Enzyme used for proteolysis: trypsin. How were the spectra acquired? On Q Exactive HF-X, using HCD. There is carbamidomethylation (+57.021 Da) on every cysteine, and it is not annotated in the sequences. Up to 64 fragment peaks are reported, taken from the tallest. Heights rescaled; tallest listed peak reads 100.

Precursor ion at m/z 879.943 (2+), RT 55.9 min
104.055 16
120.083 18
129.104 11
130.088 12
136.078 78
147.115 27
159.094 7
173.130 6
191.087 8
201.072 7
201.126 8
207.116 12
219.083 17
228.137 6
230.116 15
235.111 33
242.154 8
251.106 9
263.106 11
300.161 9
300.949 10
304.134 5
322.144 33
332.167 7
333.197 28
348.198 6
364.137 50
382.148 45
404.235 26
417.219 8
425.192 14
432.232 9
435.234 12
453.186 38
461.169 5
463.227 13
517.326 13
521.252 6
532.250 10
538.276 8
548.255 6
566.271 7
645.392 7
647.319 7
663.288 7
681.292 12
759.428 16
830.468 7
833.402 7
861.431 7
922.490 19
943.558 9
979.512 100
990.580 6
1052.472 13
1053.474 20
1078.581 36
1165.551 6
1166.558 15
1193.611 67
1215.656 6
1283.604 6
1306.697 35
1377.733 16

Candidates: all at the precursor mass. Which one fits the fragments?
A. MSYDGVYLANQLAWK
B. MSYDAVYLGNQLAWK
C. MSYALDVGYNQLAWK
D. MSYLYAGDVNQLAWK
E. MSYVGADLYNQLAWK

The answer is C, MSYALDVGYNQLAWK. b and y ions with a match: 8 for A, 7 for B, 14 for C, 7 for D and 8 for E.

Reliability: 0.99
Annotated peaks: 104.055 [immonium M], 129.104 [y1-H2O], 130.088 [y1-NH3], 136.078 [immonium Y], 147.115 [y1], 159.094 [immonium W], 191.087 [a2], 201.072 [b2-H2O], 207.116 [internal YA-CO], 219.083 [b2], 235.111 [internal YA], 242.154 [internal QL], 251.106 [internal SY], 300.161 [internal ALD], 304.134 [internal SYA-H2O], 322.144 [internal SYA], 333.197 [y2], 348.198 [internal YAL], 364.137 [b3-H2O], 382.148 [b3], 404.235 [y3], 425.192 [a4], 453.186 [b4], 463.227 [internal YALD], 538.276 [a5], 548.255 [b5-H2O], 566.271 [b5], 663.288 [b6-H2O], 759.428 [y6], 922.490 [y7], 979.512 [y8], 1078.581 [y9], 1193.611 [y10], 1306.697 [y11], 1377.733 [y12]